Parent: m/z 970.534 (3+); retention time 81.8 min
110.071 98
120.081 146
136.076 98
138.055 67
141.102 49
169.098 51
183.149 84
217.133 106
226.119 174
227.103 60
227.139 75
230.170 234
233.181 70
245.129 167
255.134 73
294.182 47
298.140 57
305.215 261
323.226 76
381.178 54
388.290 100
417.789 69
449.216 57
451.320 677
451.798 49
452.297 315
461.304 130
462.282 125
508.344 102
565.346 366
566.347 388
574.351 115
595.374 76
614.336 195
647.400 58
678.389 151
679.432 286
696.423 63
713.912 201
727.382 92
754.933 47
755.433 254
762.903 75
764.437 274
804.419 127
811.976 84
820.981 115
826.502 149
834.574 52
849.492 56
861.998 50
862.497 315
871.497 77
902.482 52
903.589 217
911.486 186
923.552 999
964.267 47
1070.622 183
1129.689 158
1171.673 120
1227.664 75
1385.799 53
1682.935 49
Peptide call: (tmtpro)-PK(tmtpro)S(ph)PEPEATLTFPFLDK(tmtpro) (prob. 99%)
Modifications: a TMTpro tag on the N-terminus, a TMTpro tag on K2, phosphorylation on S3 and a TMTpro tag on K17; Calculated monoisotopic mass: 2908.5809 Da; Matched intensity: 69%; Taxon: Homo sapiens
Assignments:
  120.081 imm F
  217.133 internal FP-28
  227.103 internal PE
  245.129 internal FP
  298.140 internal PEA
  305.215 cleaved tag
  417.789 b2^2
  451.320 y1
  452.297 b3-98^2
  462.282 y5^2
  565.346 b5-98^2
  566.347 y2
  614.336 b5^2
  678.389 b7-98^2
  679.432 y3
  713.912 b8-98^2
  727.382 b7^2
  762.903 b8^2
  764.437 b9-98^2
  804.419 b9-18^2
  820.981 b10-98^2
  826.502 y4
  834.574 b2
  871.497 b11-98^2
  903.589 b3-98
  911.486 b11-18^2
  923.552 y5
  1070.622 y6
  1129.689 b5-98
  1171.673 y7
  1227.664 b5
  1385.799 y9
  1682.935 y12

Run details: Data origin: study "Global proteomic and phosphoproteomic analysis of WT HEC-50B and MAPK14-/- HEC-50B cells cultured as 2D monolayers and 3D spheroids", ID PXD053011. The sample material stems from Homo sapiens. The sample: strain: HEC-50B; material: cells; time: 12 days culture; extract: phosphopeptides (Fe-NTA enrichment); mixed conditions: wild type and MAPK14 knockout, 2D monolayer and 3D spheroid; fraction: 1. Protease used: trypsin. Fragmentation was carried out by HCD, with Orbitrap Exploris 480 as the instrument.